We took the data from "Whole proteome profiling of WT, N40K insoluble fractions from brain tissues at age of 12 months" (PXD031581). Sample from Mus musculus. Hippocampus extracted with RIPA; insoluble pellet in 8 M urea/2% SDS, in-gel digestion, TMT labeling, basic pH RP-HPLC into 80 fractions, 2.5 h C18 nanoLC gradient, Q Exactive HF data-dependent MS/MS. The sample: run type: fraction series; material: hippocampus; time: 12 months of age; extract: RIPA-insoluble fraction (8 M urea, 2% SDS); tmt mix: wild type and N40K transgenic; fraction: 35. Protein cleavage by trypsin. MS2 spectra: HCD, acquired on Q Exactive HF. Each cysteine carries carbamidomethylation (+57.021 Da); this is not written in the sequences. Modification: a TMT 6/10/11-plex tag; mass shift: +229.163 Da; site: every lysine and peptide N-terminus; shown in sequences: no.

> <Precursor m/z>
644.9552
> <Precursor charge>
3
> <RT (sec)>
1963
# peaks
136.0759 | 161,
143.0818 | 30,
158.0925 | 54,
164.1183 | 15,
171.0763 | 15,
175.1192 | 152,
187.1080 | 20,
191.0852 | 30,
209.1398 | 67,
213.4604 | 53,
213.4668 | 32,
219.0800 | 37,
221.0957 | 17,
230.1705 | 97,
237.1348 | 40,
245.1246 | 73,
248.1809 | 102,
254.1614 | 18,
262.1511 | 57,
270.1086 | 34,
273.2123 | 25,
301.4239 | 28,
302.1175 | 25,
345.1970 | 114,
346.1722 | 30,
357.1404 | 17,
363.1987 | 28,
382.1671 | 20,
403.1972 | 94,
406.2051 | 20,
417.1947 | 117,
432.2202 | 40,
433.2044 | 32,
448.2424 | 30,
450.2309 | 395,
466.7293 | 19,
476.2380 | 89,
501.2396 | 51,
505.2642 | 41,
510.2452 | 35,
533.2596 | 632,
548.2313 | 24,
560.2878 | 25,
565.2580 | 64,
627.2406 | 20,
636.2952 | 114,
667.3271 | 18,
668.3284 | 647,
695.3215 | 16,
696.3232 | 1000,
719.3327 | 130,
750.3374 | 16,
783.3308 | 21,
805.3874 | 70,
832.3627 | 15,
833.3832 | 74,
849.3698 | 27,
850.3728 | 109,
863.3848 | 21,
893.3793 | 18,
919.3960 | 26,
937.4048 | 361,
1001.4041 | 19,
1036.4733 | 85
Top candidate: DMGYHVSMM[Oxidation]ADSTSR - 85%; or DMGYHVSM[Oxidation]MADSTSR - 10%
Too few site-determining ions to place the modification firmly.
Mods: oxidation on M9; Molecular formula: C75[13C]4H126N21[15N]O28S3; Calculated monoisotopic mass: 1931.8379 Da; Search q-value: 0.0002; Source protein: V-type proton ATPase catalytic subunit A (Atp6v1a, P50516); Location: 339-353; Organism: Mus musculus
Explained peaks for the first candidate: 175.1192 y1 | 262.1511 y2 | 363.1987 y3 | 450.2309 y4 | 565.2580 y5 | 636.2952 y6 | 783.3308 y7 | 1001.4041 y9 | 345.1970 b1 | 476.2380 b2 | 533.2596 b3 | 696.3232 b4 | 833.3832 b5 | 417.1947 b5(2+) | 466.7293 b6(2+) | 510.2452 b7(2+) | 158.0925 y1-NH3 | 245.1246 y2-NH3 | 346.1722 y3-NH3 | 432.2202 y4-H2O | 433.2044 y4-NH3 | 548.2313 y5-NH3 | 719.3327 y7-CH4SO | 850.3728 y8-CH4SO | 937.4048 y9-CH4SO | 1036.4733 y10-CH4SO | 501.2396 b7-H2O(2+) | 448.2424 a2 | 505.2642 a3 | 668.3284 a4 | 805.3874 a5 | 187.1080 internal VS | 191.0852 internal SM-CO | 209.1398 internal HV-CO | 219.0800 internal SM | 237.1348 internal HV | 136.0759 Y immonium | 230.1705 cleaved tag